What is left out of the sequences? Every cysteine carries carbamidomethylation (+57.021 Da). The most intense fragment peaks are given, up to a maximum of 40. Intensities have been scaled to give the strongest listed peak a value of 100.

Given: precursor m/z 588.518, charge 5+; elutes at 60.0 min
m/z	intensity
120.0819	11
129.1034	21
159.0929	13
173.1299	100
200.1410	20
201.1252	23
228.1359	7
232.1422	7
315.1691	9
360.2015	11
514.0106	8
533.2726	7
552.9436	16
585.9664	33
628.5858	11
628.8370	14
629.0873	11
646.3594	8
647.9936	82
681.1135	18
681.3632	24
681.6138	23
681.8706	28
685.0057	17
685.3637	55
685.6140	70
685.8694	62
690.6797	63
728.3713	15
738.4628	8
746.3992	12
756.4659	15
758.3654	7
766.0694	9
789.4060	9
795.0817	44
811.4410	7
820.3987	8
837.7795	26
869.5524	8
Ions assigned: Imm-F at 120.0819, Imm-W at 159.0929, a2 at 173.1299, int. LN-CO at 200.1410, b2 at 201.1252, int. LN at 228.1359, y2 at 232.1422, b3 at 315.1691, y3 at 360.2015, y14+++ at 552.9436, y15+++ at 585.9664, y16+++ at 647.9936, y17+++ at 690.6797, y18+++ at 728.3713, b7-H2O at 738.4628, b7 at 756.4659, y19+++ at 766.0694, y20+++ at 795.0817, b21+++ at 811.4410, y14-NH3++ at 820.3987, y21+++ at 837.7795, b8 at 869.5524
Match: SLNLKSLLQWVTSRQMRFEGGFQGR (confidence 0.99)
PTMs: none
Molecular formula: C130H208N40O36S
Monoisotopic mass: 2937.5396 Da
Matched intensity: 57%
Species: Homo sapiens
Neutral mass: 2937.554 Da
Residues whose order the peaks leave open: S1-L2, T12-G21, G24-R25

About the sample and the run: The sample was taken from Homo sapiens. Proteins were proteolysed with trypsin. Fragment ions were generated by HCD.